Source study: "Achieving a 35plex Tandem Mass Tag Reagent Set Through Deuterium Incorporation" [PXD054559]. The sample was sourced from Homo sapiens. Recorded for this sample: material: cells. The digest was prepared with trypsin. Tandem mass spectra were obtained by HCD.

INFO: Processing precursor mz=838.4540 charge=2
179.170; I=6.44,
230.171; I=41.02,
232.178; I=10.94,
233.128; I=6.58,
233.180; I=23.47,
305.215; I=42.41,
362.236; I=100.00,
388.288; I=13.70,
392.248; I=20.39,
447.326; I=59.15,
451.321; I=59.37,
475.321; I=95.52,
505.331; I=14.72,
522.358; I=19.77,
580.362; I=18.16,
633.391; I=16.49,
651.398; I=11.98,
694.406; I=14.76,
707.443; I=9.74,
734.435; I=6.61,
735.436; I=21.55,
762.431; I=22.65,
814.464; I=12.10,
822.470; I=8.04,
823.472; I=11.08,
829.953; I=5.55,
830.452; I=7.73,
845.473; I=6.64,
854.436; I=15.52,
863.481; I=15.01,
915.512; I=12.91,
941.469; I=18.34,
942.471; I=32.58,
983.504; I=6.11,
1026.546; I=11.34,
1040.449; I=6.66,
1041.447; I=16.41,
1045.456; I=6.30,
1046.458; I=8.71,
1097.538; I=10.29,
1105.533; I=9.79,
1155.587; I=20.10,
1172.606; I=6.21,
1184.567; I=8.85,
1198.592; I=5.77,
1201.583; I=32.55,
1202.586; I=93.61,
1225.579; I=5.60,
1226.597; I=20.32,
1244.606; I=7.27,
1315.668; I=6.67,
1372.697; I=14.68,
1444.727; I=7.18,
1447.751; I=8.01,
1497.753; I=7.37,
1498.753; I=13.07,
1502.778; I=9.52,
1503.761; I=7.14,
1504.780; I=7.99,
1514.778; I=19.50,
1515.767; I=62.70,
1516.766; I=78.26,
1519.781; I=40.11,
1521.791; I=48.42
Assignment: [TMTpro]-GLPYSC[Carbamidomethyl]NEK[TMTpro]
Posterior probability: 0.99
Theoretical neutral mass: 1674.8896 Da | Intensity explained: 37% | Bond coverage: 7 of 8 | Observed mass: 1674.893 Da | Residues the ladder does not order: P3-Y4
Explained peaks: 305.215 [whole tag], 362.236 [b1], 447.326 [a2], 451.321 [y1], 475.321 [b2], 580.362 [y2], 694.406 [y3], 707.443 [a4], 735.436 [b4], 822.470 [b5], 854.436 [y4], 941.469 [y5], 1184.567 [y7-NH3], 1201.583 [y7], 1225.579 [b8]